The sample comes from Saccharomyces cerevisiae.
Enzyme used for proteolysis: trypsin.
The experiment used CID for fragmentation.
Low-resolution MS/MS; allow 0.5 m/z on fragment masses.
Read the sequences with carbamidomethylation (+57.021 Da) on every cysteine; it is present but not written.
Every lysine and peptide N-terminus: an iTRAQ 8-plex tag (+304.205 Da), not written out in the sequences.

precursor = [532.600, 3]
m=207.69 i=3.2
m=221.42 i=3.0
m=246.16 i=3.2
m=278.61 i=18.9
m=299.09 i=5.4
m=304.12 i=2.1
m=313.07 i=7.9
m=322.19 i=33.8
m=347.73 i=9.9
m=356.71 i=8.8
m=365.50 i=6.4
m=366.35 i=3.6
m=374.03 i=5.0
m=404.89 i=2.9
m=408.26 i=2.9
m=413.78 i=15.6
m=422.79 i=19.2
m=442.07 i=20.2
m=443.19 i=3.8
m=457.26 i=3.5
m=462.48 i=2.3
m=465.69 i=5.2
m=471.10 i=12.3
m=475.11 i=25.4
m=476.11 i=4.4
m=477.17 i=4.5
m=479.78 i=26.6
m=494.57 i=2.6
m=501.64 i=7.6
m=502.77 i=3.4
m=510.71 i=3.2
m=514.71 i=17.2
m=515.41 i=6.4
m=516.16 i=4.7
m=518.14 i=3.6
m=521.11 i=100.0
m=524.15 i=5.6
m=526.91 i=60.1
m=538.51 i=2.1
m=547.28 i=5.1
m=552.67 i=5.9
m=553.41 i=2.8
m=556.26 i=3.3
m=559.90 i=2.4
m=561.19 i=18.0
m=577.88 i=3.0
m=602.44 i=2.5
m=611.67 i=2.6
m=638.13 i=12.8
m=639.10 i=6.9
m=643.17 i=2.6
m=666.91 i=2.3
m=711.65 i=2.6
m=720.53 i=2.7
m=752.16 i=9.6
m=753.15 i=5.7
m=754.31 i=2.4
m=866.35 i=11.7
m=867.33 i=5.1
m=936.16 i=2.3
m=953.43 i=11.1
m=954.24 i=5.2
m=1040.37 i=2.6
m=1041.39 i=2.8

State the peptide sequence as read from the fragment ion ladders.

From precursor m/z 532.600 and charge 3+, the neutral mass comes to 1594.778 Da.

y series, reading in from the C-terminus, initial value water plus a proton (19.018):
y2 246.16: +227.14 = possibly A + R, or L/I + N, or Q + V (order not shown)
y3 374.03: +127.87 = Q
y4 475.11: +101.08 = T
y5 638.13: +163.02 = Y
y6 752.16: +114.03 = N
y7 866.35: +114.19 = N
y8 953.43: +87.08 = S
y9 1040.37: +86.94 = S
MH+ exceeds the last y ion by 555.42, corresponding to possibly H + N, after taking off the terminal +304.21 (order not shown)

From the N-terminus, the b series, with one proton (1.007) as its origin:
b1 442.07: +441.06 = H with the terminal +304.21
b2 556.26: +114.19 = N
b3 643.17: +86.91 = S

From these steps alone: HNSSNNYTQ[227.14 Da].

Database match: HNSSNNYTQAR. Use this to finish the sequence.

The gap of 227.14 is AR, calculated 227.138.
Total: 1594.775 Da calculated, 1594.778 Da from the precursor.

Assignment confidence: 99%
Ions assigned: 246.16 [y2] | 278.61 [b2++] | 322.19 [b3++] | 374.03 [y3] | 413.78 [b5-H2O++] | 422.79 [b5++] | 442.07 [b1] | 443.19 [b1 13C] | 471.10 [b6-NH3++ or b6-H2O++] | 475.11 [y4] | 476.11 [y4 13C] | 477.17 [y8++] | 479.78 [b6++] | 521.11 [y9++] | 556.26 [b2] | 561.19 [b7++] | 611.67 [b8++] | 638.13 [y5] | 639.10 [y5 13C] | 643.17 [b3] | 752.16 [y6] | 753.15 [y6 13C] | 866.35 [y7] | 867.33 [y7 13C] | 953.43 [y8] | 954.24 [y8 13C] | 1040.37 [y9]